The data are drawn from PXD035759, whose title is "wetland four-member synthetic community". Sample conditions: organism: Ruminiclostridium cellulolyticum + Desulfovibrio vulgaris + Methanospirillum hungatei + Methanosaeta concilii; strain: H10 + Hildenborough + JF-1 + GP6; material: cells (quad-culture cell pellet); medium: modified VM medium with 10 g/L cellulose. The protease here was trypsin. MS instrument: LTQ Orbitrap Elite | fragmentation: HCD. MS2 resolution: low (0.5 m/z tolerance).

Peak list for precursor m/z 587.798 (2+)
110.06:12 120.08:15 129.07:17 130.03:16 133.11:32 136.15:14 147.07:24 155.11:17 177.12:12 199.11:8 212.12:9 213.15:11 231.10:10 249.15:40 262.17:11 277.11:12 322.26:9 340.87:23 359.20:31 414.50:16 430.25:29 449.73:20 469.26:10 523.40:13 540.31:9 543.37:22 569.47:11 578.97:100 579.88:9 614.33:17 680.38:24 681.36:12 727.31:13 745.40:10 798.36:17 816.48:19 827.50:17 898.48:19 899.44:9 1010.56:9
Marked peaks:
Imm-H 110.06
Imm-F 120.08
y1-H2O 129.07
y1 147.07
a2 249.15
y2 262.17
b2 277.11
y6^2 340.87
y3 359.20
y7^2 414.50
y4 430.25
y8^2 449.73
y9^2 523.40
y5 543.37
precursor-H2O^2 578.97
b5-H2O 614.33
y6 680.38
y6 M+1 681.36
b6-H2O 727.31
b6 745.40
b7-H2O 798.36
b7 816.48
y7 827.50
y8 898.48
y8 M+1 899.44
b9-H2O 1010.56
Proposed peptides:
1. EFAFHLAPDK, 99%
Modifications: none
Explained intensity: 76%
Bonds covered: 9 of 9
Protein match: Glucanase (Ccel_0732, B8I7V4)
Location: 165-174
Observed mass: 1173.581 Da
Cleavage: one end was not made by the enzyme